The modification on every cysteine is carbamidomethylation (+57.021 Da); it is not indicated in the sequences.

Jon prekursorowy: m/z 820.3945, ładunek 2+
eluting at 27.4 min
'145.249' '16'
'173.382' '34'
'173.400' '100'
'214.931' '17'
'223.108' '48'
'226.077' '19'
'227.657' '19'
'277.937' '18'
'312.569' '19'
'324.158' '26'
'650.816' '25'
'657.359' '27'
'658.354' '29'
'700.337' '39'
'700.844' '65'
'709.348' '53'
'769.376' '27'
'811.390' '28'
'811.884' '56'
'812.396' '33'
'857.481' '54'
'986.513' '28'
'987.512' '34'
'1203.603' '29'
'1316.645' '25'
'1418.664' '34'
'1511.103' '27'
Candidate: VGKDGTVTVEESNTFG, probability 90%
Modifications: none
Monoisotopic mass: 1638.7737 Da
Share of listed intensity explained: 52%
Cleavages seen: 5 of 15
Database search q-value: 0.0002
Species: Ferrimicrobium acidiphilum
Neutral mass: 1638.774 Da
Order not fixed by the main ion series: V1-V7, T8-V9, E11-N13, F15-G16
Labelled peaks:
m/z 223.108: y2 +FG
m/z 324.158: y3 +T
m/z 657.359: b7
m/z 857.481: b9 +TV
m/z 986.513: b10 +E
m/z 1316.645: b13 +ESN
m/z 709.348: b14^2 +T
m/z 700.337: b14-H2O^2
m/z 700.844: b14-NH3^2
m/z 811.390: precursor-H2O^2
m/z 811.884: precursor-NH3^2
m/z 987.512: b10 M+1

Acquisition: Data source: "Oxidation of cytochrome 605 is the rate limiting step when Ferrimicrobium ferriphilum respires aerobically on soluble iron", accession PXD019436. Sampled organism(s): Ferrimicrobium acidiphilum DSM 19497. The sample: run type: fraction series; strain: DSM 19497; material: cells; fraction: basic reverse phase fraction 04. Cleaved with trypsin. Mass spectrometer Orbitrap Fusion, fragmentation HCD.